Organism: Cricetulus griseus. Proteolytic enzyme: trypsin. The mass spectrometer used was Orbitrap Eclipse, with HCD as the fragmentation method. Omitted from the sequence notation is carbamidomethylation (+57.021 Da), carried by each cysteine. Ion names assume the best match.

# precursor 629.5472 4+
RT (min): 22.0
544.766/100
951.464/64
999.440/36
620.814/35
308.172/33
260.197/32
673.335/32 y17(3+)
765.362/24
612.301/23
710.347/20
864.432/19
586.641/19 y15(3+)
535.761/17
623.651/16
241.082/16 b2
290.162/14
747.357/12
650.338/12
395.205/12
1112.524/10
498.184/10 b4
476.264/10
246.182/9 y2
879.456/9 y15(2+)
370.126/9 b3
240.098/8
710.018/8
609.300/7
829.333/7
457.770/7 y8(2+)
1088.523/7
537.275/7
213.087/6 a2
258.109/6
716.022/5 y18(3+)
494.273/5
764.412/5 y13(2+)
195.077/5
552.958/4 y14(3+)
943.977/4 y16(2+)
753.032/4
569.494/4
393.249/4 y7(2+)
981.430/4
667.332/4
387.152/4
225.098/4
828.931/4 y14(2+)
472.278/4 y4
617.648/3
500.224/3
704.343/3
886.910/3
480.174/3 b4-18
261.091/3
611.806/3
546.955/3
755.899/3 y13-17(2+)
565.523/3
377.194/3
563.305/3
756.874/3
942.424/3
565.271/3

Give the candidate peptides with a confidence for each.
(pyro)-QEEQMETEQQNKDEGKKPEVK
Conf.: confident, 99%
Probably co-isolated: GIHSVDSSTDIK [z=2] - 260.197 -> y2, 308.172 -> b3, 395.205 -> b4, 494.273 -> b5, 563.305 -> y5, 609.300 -> b6, 650.338 -> y6, 765.362 -> y7, 864.432 -> y8, 951.464 -> y9, 999.440 -> b10, 1088.523 -> y10, 1112.524 -> b11